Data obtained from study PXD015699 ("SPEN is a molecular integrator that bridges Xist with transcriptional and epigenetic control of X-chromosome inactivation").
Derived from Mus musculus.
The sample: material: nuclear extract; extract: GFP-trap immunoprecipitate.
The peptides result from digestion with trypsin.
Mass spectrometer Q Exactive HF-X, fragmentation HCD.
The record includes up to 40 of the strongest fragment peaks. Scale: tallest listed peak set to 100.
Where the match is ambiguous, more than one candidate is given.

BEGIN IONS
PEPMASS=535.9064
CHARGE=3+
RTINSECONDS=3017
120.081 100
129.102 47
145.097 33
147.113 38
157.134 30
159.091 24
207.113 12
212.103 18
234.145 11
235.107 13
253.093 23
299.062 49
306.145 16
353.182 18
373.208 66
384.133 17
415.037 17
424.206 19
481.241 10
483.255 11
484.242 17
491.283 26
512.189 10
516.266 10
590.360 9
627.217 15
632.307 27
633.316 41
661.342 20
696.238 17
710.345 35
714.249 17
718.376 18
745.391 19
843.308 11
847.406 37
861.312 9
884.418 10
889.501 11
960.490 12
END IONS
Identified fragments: y1 +K (147.11), y3 +PE (373.21), y5 +MQ (632.31), y6 +L (745.39), b2 +DH (253.09), b3 +M (384.13), b4 +Q (512.19), b5 +D (627.22), b6 +S (714.25), b7 +F (861.31), y1-H2O (129.10), y4-H2O (483.26), y4-NH3 (484.24), y8-H2O 2+ (481.24), b6-H2O (696.24), b7-H2O (843.31), int. SF-CO (207.11), int. SF (235.11), imm(F) (120.08)
Best hit: DHMQDSFLMQPEK
Chance of being right: 0.99
Elemental formula: C68H104N18O23S2
Error: +0.7 ppm
Explained intensity: 51%
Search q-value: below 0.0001
Precursor neutral mass: 1604.697 Da